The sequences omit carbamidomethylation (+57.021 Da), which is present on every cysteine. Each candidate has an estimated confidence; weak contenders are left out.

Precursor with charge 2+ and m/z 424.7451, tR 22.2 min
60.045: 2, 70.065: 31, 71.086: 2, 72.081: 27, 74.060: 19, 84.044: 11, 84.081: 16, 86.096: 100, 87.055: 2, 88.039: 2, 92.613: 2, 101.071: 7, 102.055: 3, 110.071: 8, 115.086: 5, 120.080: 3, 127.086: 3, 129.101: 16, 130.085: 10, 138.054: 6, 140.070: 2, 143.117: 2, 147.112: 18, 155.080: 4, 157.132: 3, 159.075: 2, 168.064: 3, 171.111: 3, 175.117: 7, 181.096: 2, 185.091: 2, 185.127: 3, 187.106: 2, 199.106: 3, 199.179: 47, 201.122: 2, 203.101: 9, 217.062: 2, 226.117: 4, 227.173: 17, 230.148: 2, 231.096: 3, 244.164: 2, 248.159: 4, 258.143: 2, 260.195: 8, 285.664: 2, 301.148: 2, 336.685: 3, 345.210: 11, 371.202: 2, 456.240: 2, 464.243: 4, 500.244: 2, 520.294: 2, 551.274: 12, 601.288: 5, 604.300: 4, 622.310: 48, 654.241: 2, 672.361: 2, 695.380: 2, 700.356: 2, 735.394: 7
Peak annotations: 175.117 [y1 +R], 464.243 [y4 +STT], 551.274 [y5 +S], 622.310 [y6 +A], 735.394 [y7 +L], 227.173 [b2 +LL], 604.300 [y6-H2O], 199.179 [a2], 157.132 [int LA-CO], 159.075 [int AS], 185.091 [int TT-H2O], 185.127 [int LA], 203.101 [int TT], 60.045 [Imm-S], 74.060 [Imm-T], 86.096 [Imm-L/I]
Call: LLASSTTR
Reliability: 99%
Modified residues: none
Chemical formula: C35H65N11O13
Calculated mass: 847.4763 Da
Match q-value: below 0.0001
From protein: Periplakin (PPL, A0A671V0I1)
Protein positions: 197-204
Organism: Sparus aurata
Precursor neutral mass: 847.476 Da

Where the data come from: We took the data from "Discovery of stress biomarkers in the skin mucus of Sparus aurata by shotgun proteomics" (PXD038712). Species of origin: Sparus aurata. Conditions of this sample: material: skin mucus; treatment: hypoxia. The proteins had been digested by trypsin. Acquisition was done on Q Exactive.